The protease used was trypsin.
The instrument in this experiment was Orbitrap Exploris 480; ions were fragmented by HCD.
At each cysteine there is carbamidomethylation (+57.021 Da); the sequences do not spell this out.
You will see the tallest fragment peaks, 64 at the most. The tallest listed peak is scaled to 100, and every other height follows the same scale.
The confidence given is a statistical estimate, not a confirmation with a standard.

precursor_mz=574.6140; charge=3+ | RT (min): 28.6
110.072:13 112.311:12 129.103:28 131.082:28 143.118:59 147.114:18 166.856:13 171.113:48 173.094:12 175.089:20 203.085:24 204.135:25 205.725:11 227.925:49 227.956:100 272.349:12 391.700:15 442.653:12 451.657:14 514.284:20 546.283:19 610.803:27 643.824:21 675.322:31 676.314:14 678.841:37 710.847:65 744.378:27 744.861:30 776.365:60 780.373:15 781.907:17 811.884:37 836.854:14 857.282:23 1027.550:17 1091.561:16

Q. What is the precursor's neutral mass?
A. Neutral mass = 3 × (m/z − 1.00728) = 1720.820 Da.

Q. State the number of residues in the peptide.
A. Residue count: 16.

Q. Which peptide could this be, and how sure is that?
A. VAMAEEGGERVLM[Oxidation]EGK - 99%

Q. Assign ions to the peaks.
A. 147.114 (y1), 204.135 (y2), 1091.561 (y10), 546.283 (y10^2+), 610.803 (y11^2+), 675.322 (y12^2+), 710.847 (y13^2+), 776.365 (y14^2+), 811.884 (y15^2+), 171.113 (b2), 129.103 (y1-H2O), 514.284 (y10-CH4SO^2+), 678.841 (y13-CH4SO^2+), 143.118 (a2), 175.089 (internal AM-CO), 203.085 (internal AM)

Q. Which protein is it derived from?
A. NudC domain-containing protein 3 (NUDCD3, A0A0P6K726, Heterocephalus glaber), residues 261 to 276; it is shared, with other genes numbering 1.

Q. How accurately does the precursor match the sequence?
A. Calc. m/z 574.6114, error +4.5 ppm.